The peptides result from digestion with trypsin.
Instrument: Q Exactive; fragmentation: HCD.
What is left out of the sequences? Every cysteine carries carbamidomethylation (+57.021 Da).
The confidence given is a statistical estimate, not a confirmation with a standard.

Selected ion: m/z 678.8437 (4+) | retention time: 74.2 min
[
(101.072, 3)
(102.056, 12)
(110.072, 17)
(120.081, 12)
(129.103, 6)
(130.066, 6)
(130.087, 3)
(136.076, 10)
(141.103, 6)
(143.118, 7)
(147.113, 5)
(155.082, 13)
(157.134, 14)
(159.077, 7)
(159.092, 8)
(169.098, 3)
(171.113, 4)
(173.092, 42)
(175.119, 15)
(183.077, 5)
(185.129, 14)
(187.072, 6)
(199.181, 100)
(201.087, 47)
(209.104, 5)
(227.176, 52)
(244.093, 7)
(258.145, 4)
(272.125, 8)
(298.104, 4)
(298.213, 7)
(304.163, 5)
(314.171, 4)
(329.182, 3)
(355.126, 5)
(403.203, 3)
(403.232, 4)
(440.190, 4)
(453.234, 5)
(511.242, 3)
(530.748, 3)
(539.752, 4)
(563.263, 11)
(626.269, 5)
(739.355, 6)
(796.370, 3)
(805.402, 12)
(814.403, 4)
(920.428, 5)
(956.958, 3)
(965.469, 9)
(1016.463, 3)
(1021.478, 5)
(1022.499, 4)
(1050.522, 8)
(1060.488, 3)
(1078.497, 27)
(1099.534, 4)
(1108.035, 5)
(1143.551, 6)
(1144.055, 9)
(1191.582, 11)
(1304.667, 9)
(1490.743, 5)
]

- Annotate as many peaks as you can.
  175.119,y1
304.163,y2
403.232,y3
563.263,y4
805.402,y5
403.203,y5++
920.428,y6
1021.478,y7
511.242,y7++
1078.497,y8
539.752,y8++
1191.582,y9
1304.667,y10
1490.743,y11
814.403,y12++
965.469,y15++
1050.522,y17++
1108.035,y18++
1143.551,y19++
227.176,b2
298.213,b3
1060.488,y8-H2O
530.748,y8-H2O++
956.958,y15-NH3++
199.181,a2
143.118,internal GL-CO
157.134,internal LA-CO
159.077,internal GT
171.113,internal GL
173.092,internal AE-CO
183.077,internal AE-H2O
185.129,internal LA
187.072,internal AD
201.087,internal AE
244.093,internal ADG
258.145,internal GLS
272.125,internal AEA
314.171,internal LAE
440.190,internal STNH
102.056,E immonium
110.072,H immonium
159.092,W immonium
1144.055,y19++ iso1

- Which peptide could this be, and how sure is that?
  ILAEADGLSTNHWLIGTDK(gg)CVER, secure, 99%

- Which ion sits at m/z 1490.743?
  The annotation at m/z 1490.743 is y11, which stands for the last 11 residues (WLIGTDKCVER), charge 1+.

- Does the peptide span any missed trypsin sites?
  None.

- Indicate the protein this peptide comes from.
  N-acetyl-D-glucosamine kinase (NAGK, Q9UJ70), residues 26 to 48.